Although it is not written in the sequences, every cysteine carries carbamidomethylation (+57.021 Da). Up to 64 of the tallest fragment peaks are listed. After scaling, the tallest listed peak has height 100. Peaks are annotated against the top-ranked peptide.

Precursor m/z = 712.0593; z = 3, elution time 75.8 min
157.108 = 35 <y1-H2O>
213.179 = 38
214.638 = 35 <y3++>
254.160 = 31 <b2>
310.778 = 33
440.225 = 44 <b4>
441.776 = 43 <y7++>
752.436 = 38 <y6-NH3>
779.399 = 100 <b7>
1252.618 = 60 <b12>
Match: RPGEPLELSASDIVLERPR
Match confidence: 0.90
Molecular formula: C92H156N28O30
Calculated mass: 2133.1542 Da
Bond coverage: 5 of 18
Measured neutral mass: 2133.156 Da

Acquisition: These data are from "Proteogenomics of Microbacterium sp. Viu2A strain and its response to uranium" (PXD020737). The sample originates from Microbacterium sp. Sample conditions: strain: Viu2A. The sample was digested using trypsin. Mass spectrometer used: Q Exactive HF.